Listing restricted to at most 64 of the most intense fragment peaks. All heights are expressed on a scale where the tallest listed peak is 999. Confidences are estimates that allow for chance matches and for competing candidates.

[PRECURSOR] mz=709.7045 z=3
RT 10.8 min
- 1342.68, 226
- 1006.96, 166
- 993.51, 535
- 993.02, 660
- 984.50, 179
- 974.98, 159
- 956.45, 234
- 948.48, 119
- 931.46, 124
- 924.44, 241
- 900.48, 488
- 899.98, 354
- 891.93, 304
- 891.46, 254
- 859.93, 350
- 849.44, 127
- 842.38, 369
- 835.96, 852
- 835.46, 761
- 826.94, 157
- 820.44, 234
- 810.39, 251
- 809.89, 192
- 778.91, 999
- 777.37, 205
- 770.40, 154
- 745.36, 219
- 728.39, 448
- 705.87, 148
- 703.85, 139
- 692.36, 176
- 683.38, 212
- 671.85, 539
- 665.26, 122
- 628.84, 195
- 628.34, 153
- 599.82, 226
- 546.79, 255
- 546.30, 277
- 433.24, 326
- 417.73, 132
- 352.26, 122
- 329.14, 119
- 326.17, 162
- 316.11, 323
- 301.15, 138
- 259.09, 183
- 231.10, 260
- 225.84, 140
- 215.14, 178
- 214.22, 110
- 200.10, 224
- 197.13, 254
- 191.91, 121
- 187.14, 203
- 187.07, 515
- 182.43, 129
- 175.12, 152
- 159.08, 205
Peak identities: 433.24 -> y4, 683.38 -> y6 +HL, 820.44 -> y7 +H, 948.48 -> y8 +Q, 599.82 -> y10++ +HI, 628.34 -> y11++ +G, 1342.68 -> y12 +S, 671.85 -> y12++, 728.39 -> y13++ +L, 778.91 -> y14++ +T, 835.46 -> y15++ +L, 899.98 -> y16++ +E, 993.02 -> y18++ +GE, 200.10 -> b3 +AAG, 329.14 -> b4 +E, 931.46 -> y8-NH3, 770.40 -> y14-NH3++, 826.94 -> y15-NH3++, 891.46 -> y16-NH3++, 984.50 -> y18-NH3++, 301.15 -> a4, 159.08 -> internal-GE-CO, 187.07 -> internal-GE, 187.14 -> internal-LT-CO, 197.13 -> internal-LT-H2O, 215.14 -> internal-LT, 231.10 -> internal-EE-CO, 259.09 -> internal-EE, 316.11 -> internal-GEE, 628.84 -> y11++ isotope, 835.96 -> y15++ isotope, 900.48 -> y16++ isotope
Plausible peptides:
* AAGEELTLSGHIQHHLTNAK [99%]
Modified residues: none; Elemental formula: C91H147N29O30; Calculated monoisotopic mass: 2126.0869 Da; Precursor error: +2.3 ppm; Cleavages seen: 13 of 19; Neutral mass: 2126.092 Da; Residues whose order the peaks leave open: H11-I12, H15-L16, T17-K20

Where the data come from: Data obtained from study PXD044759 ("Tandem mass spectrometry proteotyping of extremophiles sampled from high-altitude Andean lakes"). Environmental isolates cultivated from high-altitude Andean lakes were identified by tandem mass spectrometry proteotyping and compared with 16S rRNA gene sequencing. This dataset holds the shotgun proteome of isolate SS13, a potential new genus related to Chromatiaceae/Alteromonadaceae, searched against a Rheinheimera pan-proteome and its own genome-derived database. Experimental condition: organism: unclassified Chromatiaceae bacterium; strain: isolate SS13; material: cells. Digest: trypsin. MS instrument: Q Exactive HF.